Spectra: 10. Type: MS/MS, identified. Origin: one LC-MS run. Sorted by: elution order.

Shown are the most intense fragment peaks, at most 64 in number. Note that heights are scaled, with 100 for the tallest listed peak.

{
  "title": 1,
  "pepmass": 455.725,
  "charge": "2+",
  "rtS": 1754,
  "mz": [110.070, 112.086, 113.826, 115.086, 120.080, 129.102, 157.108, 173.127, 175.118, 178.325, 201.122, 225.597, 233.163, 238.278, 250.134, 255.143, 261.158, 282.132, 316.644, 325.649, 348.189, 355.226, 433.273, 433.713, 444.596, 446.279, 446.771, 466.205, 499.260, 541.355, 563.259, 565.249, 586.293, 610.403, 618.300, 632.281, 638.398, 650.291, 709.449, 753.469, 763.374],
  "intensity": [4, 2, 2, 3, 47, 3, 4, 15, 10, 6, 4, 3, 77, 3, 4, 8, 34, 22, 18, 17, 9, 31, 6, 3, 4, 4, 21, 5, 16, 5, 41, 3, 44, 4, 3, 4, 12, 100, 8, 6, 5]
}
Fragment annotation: imm(R-NH3) = 112.086, imm(F) = 120.080, y1-H2O = 157.108, internal-LS-CO = 173.127, y1 = 175.118, internal-LS = 201.122, a2 = 233.163, y5-CH4SO^2+ = 250.134, b2 = 261.158, y5^2+ = 282.132, y6-H2O^2+ = 316.644, y6^2+ = 325.649, b3 = 348.189, y4 = 466.205, y5-CH4SO = 499.260, y5 = 563.259, y6-CH4SO = 586.293, y6-H2O = 632.281, y6 = 650.291, y7 = 763.374
Call: FLSPSM[Oxidation]GR
P(correct): 99%
Other contenders: none

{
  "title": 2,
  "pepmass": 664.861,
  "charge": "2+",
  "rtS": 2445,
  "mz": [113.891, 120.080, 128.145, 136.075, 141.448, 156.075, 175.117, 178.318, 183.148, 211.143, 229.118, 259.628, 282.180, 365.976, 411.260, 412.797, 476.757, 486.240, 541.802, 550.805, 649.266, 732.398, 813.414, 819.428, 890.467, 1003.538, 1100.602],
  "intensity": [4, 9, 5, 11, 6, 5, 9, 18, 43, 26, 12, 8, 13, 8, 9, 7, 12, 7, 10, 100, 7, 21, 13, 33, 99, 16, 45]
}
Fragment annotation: y1 = 175.117, internal-PI-CO = 183.148, internal-PI = 211.143, b2 = 229.118, internal-PIA = 282.180, y11-H2O^2+ = 541.802, y11^2+ = 550.805, y7 = 732.398, y8 = 819.428, y9 = 890.467, y11 = 1100.602
Call: VEPIASGTASLQR
P(correct): 99%
Other contenders: none

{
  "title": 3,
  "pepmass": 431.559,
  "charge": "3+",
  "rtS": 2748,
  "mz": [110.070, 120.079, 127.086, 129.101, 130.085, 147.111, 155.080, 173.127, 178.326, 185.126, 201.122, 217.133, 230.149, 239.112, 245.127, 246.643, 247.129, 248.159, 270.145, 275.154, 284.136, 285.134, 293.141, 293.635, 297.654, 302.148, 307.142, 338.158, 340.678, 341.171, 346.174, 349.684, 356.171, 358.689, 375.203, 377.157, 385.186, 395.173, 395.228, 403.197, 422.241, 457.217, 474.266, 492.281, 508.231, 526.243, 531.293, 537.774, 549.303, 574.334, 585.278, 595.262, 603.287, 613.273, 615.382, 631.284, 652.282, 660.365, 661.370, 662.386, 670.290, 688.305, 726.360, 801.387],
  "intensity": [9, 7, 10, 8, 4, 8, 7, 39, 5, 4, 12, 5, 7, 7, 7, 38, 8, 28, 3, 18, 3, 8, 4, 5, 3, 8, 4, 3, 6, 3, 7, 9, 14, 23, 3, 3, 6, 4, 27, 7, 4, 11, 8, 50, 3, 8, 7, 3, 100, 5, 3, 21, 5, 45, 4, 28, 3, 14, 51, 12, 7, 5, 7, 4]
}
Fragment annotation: imm(H) = 110.070, imm(F) = 120.079, internal-GP-CO = 127.086, y1-H2O = 129.101, y1-NH3 = 130.085, y1 = 147.111, internal-GP = 155.080, internal-SL-CO = 173.127, internal-SL = 201.122, internal-PF-CO = 217.133, y2-H2O = 230.149, internal-HT = 239.112, internal-PF = 245.127, y4^2+ = 246.643, y2 = 248.159, y5^2+ = 275.154, internal-FH = 285.134, internal-GPF = 302.148, b6-H2O^2+ = 307.142, b3-H2O = 338.158, internal-PFT = 346.174, b3 = 356.171, y3 = 395.228, internal-GPFT = 403.197, b4 = 457.217, y4-H2O = 474.266, y4 = 492.281, b5-H2O = 526.243, y5-H2O = 531.293, y10^2+ = 537.774, y5 = 549.303, a6 = 603.287, b6-H2O = 613.273, b6 = 631.284, y6 = 662.386, b7-H2O = 726.360, b8 = 801.387
Call: AFHTSSLGPFTK
P(correct): 99%
Other contenders: none

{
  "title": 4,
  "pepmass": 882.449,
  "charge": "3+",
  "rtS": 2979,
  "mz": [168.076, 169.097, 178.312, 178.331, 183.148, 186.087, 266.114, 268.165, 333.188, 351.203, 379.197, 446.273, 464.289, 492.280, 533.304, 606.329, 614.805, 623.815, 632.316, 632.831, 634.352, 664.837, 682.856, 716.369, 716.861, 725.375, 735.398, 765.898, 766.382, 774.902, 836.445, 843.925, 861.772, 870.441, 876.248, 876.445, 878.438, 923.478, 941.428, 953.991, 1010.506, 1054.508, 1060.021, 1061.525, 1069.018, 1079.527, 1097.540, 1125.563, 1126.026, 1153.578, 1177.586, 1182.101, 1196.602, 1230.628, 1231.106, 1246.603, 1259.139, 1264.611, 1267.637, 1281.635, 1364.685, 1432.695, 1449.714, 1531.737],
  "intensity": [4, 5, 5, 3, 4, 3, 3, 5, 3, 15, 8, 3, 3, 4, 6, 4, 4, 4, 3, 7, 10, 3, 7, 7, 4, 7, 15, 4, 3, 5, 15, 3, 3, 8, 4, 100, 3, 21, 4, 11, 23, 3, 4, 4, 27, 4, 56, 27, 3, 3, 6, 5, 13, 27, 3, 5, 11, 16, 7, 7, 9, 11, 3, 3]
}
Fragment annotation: b2-H2O = 168.076, internal-PA = 169.097, b2 = 186.087, b3-NH3 = 266.114, internal-GPI = 268.165, y3 = 333.188, b4-NH3 = 379.197, y4 = 446.273, b5-NH3 = 492.280, y5 = 533.304, b6-H2O = 606.329, b12-H2O^2+ = 632.316, y6 = 634.352, y14^2+ = 682.856, b14-H2O^2+ = 716.369, b14-NH3^2+ = 716.861, b14^2+ = 725.375, y7 = 735.398, b15-H2O^2+ = 765.898, b15-NH3^2+ = 766.382, b15^2+ = 774.902, y8 = 836.445, precursor-H2O^3+ = 876.445, b8-NH3 = 878.438, y9 = 923.478, y19^2+ = 953.991, y10 = 1010.506, y21-H2O^2+ = 1060.021, y21^2+ = 1069.018, y11-H2O = 1079.527, y11 = 1097.540, y22^2+ = 1125.563, b11-NH3 = 1177.586, y23^2+ = 1182.101, y12 = 1196.602, y24^2+ = 1230.628, y25^2+ = 1259.139, b12-NH3 = 1264.611, y13 = 1267.637, b12 = 1281.635, y14 = 1364.685, b14-NH3 = 1432.695, b14 = 1449.714
Call: QGPILDDRPTTSPAVSSSTTTSLASR
P(correct): 99%
Other contenders: none

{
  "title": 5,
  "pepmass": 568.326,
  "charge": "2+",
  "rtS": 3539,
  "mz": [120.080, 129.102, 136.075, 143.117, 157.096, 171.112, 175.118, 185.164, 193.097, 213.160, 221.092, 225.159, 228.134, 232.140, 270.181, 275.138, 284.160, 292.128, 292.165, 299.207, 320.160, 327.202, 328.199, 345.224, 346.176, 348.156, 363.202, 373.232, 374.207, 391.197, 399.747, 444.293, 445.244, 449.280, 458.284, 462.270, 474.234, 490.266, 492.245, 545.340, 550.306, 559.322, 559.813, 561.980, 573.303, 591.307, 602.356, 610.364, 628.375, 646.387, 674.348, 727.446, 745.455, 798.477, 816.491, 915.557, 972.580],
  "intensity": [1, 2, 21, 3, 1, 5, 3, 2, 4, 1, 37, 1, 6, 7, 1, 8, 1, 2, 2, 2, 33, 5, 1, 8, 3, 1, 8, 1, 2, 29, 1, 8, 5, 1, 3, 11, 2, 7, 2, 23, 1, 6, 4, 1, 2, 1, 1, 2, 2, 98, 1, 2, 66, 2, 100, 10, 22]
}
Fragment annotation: internal-GV-CO = 129.102, imm(Y) = 136.075, internal-VA-CO = 143.117, internal-GV = 157.096, internal-VA = 171.112, y1 = 175.118, internal-VL-CO = 185.164, a2 = 193.097, internal-VL = 213.160, b2 = 221.092, internal-GVA = 228.134, y2 = 232.140, internal-VAV = 270.181, a3 = 292.165, b3 = 320.160, internal-GVAV = 327.202, y3-NH3 = 328.199, y3 = 345.224, a4 = 363.202, y7^2+ = 373.232, b4 = 391.197, y8-H2O^2+ = 399.747, y4 = 444.293, y9-H2O^2+ = 449.280, y9^2+ = 458.284, a5 = 462.270, b5 = 490.266, y5 = 545.340, precursor-H2O^2+ = 559.322, precursor-NH3^2+ = 559.813, b6-H2O = 573.303, b6 = 591.307, y6-H2O = 628.375, y6 = 646.387, b7-H2O = 674.348, y7-H2O = 727.446, y7 = 745.455, y8-H2O = 798.477, y8 = 816.491, y9 = 915.557, y10 = 972.580
Call: YGVAVTTVLGR
P(correct): 99%
Other contenders: none

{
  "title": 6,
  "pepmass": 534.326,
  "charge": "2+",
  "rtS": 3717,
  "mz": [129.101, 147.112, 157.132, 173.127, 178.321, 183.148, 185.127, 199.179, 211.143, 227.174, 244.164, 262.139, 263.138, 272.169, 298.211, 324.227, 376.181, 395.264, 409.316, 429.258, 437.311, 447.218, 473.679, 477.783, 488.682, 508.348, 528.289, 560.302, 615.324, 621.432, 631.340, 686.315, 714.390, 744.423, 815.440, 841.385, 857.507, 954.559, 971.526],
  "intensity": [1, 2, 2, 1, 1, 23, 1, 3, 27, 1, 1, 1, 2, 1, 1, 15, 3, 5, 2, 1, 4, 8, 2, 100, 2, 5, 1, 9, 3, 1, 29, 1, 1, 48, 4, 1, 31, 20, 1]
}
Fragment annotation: y1-H2O = 129.101, y1 = 147.112, internal-IA-CO = 157.132, a2 = 183.148, internal-IA = 185.127, internal-II-CO = 199.179, b2 = 211.143, internal-II = 227.174, y2 = 262.139, internal-IIA = 298.211, b3 = 324.227, y3 = 376.181, internal-PIIA = 395.264, a4 = 409.316, y8^2+ = 429.258, b4 = 437.311, y4 = 447.218, y9^2+ = 477.783, b5 = 508.348, y5 = 560.302, b6 = 621.432, y6 = 631.340, y7 = 744.423, y8 = 857.507, y9 = 954.559
Call: IPIIAIANDK
P(correct): 99%
Other contenders: none

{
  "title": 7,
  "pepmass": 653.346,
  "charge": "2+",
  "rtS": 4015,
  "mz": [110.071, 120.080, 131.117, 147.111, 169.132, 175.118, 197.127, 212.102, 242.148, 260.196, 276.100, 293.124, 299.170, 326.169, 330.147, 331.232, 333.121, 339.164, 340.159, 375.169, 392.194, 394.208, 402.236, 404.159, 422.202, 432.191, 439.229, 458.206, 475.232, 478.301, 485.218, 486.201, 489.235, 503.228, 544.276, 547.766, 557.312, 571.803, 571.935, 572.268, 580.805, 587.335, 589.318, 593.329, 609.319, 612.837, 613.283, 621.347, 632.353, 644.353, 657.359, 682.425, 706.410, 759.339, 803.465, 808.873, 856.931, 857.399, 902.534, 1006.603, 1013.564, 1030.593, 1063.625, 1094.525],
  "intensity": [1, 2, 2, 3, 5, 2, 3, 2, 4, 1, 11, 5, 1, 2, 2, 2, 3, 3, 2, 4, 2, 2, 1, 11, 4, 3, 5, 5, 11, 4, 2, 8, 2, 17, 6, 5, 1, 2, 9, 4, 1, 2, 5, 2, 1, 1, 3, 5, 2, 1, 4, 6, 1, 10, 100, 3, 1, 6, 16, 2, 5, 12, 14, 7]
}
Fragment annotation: imm(F) = 120.080, y1 = 147.111, internal-VP-CO = 169.132, internal-VP = 197.127, b3-CH4SO = 212.102, y2 = 260.196, b3 = 276.100, internal-PLD = 326.169, y3 = 331.232, internal-GM[Oxidation]Q = 333.121, b4-CH4SO = 340.159, internal-M[Oxidation]QV = 375.169, y7^2+ = 402.236, b4 = 404.159, internal-GM[Oxidation]QV = 432.191, b5-CH4SO = 439.229, a5 = 475.232, y4 = 478.301, b5-H2O = 485.218, b5-NH3 = 486.201, b5 = 503.228, internal-PLDFA = 544.276, y10-NH3^2+ = 580.805, y10^2+ = 589.318, y5 = 593.329, y11-NH3^2+ = 609.319, precursor-CH4SO^2+ = 621.347, internal-PLDFAI = 657.359, y6 = 706.410, y7 = 803.465, y8 = 902.534, y9-NH3 = 1013.564, y9 = 1030.593
Call: AGM[Oxidation]QVPLDFAIK
P(correct): 99%
Other contenders: none

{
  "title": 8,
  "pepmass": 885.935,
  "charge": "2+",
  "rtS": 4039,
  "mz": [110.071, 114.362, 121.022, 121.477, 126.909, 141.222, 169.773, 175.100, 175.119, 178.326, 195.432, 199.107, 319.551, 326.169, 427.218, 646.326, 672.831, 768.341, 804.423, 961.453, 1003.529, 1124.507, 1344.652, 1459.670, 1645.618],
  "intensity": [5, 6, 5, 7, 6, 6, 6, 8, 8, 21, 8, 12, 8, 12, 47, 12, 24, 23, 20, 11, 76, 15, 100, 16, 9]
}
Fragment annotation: y1 = 175.119, b2 = 199.107, internal-PLD = 326.169, b4 = 427.218, y7 = 646.326, y13^2+ = 672.831, b7 = 768.341, y10 = 1003.529, y13 = 1344.652, y14 = 1459.670
Call: TPLDPEDPLFGSAAQGR
P(correct): 90%
Other contenders: none

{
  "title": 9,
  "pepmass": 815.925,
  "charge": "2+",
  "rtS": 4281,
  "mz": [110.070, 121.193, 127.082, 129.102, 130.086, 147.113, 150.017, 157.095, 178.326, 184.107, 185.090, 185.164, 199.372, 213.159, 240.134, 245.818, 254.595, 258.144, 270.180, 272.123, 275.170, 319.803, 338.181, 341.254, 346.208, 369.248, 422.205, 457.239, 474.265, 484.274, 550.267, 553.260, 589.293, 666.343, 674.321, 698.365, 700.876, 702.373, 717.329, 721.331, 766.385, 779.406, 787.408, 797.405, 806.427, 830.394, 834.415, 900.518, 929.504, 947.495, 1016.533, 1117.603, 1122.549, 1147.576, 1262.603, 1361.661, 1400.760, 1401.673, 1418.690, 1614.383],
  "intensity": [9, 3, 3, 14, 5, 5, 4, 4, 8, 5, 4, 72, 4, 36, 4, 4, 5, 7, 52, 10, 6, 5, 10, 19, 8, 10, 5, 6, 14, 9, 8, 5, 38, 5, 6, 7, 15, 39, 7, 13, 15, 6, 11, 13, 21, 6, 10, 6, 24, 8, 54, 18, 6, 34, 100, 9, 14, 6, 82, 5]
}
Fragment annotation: y1-H2O = 129.102, y1-NH3 = 130.086, y1 = 147.113, internal-GV = 157.095, a2 = 185.164, b2 = 213.159, y2-NH3 = 258.144, b3 = 270.180, internal-GVD = 272.123, y2 = 275.170, a4 = 341.254, y3 = 346.208, b4 = 369.248, y4-NH3 = 457.239, y4 = 474.265, b5 = 484.274, y5 = 589.293, y6 = 702.373, y14^2+ = 766.385, y8 = 929.504, y9 = 1016.533, y10 = 1147.576, y11 = 1262.603, y12 = 1361.661, y13-NH3 = 1401.673, y13 = 1418.690
Call: VIGVDMSNIIDQAQK
P(correct): 99%
Other contenders: none

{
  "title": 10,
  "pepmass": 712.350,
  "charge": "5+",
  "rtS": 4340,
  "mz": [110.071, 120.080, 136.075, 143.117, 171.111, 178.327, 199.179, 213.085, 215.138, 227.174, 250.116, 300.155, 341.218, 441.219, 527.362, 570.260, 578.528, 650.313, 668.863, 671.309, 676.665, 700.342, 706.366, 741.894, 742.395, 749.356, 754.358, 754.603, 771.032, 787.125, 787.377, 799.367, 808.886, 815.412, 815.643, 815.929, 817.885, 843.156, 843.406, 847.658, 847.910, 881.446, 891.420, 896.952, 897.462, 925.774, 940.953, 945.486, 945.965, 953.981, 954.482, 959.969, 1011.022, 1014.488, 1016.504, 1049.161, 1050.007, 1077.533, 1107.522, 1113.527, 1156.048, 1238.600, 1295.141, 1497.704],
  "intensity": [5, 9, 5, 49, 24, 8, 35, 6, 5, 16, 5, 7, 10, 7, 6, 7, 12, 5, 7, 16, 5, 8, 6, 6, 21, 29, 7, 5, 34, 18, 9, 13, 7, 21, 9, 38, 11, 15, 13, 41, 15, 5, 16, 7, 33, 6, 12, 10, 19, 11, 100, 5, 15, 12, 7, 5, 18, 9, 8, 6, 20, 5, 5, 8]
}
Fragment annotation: imm(H) = 110.071, imm(F) = 120.080, a2 = 143.117, b2 = 171.111, b3 = 300.155, y3 = 441.219, y4 = 570.260, y11^2+ = 650.313, y5 = 671.309, y17^3+ = 676.665, y18^3+ = 700.342, y13^2+ = 749.356, y20^3+ = 771.032, y6 = 799.367, y14-H2O^2+ = 808.886, y14^2+ = 817.885, y15^2+ = 891.420, y25^3+ = 925.774, y16^2+ = 940.953, y17^2+ = 1014.488, y28^3+ = 1049.161, y18^2+ = 1050.007, y19^2+ = 1107.522, y10 = 1113.527, y20^2+ = 1156.048, y13 = 1497.704
Call: AVELLQEHAAANPDAFVFHPTWGSGLQTEHER
P(correct): 99%
Other contenders: none

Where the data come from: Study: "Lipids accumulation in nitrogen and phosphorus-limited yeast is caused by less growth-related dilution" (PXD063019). Species in the dataset: Yarrowia lipolytica and Rhodotorula toruloides. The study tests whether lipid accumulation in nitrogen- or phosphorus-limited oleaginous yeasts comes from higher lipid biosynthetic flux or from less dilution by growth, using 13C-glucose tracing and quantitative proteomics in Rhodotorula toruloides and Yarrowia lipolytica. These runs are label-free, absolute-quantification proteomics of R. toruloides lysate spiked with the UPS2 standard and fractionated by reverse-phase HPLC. Sample details: strain: IFO0880; material: cells; method: label-free data-dependent acquisition, Orbitrap Fusion Lumos. Peptides were produced with trypsin as the protease. The spectra were recorded with HCD fragmentation.